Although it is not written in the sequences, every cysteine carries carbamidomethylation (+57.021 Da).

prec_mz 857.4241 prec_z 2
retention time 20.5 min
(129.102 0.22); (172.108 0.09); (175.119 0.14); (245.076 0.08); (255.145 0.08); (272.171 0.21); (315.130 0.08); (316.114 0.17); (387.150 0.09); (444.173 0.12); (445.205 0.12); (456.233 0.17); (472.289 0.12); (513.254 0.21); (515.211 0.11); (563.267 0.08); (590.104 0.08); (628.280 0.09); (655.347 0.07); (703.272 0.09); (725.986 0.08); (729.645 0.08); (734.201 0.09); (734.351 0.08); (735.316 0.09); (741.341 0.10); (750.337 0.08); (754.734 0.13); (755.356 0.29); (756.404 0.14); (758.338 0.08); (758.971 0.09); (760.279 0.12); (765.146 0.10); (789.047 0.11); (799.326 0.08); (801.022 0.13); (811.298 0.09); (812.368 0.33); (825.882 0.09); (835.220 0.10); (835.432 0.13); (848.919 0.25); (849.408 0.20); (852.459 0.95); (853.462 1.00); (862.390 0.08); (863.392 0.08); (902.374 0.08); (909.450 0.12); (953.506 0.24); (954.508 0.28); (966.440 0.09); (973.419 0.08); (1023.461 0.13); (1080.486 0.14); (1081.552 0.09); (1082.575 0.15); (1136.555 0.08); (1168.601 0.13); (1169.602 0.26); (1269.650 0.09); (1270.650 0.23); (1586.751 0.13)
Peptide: KSNDTSQTPPGETVPR
ID confidence: firm, 99%
Chemical formula: C70H116N22O28; Monoisotopic mass: 1712.8329 Da; Cleavages seen: 7 of 15; Source protein: Calpastatin (Cast, P51125); Residues: 472-487; Taxon: Mus musculus; Measured neutral mass: 1712.834 Da; Order not fixed by the main ion series: K1-D4, S6-Q7, P9-E12, T13-V14
Assignments: 853.46 (y8 M+1) | 852.46 (y8) | 954.51 (y9 M+1) | 848.92 (parent-NH3^2) | 953.51 (y9) | 272.17 (y2) | 175.12 (y1) | 1168.60 (y11) | 835.43 (y8-NH3) | 445.21 (b4) | 472.29 (y4) | 741.34 (y14-NH3^2) | 1269.65 (y12) | 255.15 (y2-NH3) | 863.39 (b8 M+1) | 862.39 (b8)

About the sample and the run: organism=Mus musculus. Recorded for this sample: material: keratinocytes; genotype: Cre-inducible TurboID-MAP3K1 transgenic. Digested with trypsin. Recorded with HCD fragmentation (instrument: Orbitrap Eclipse).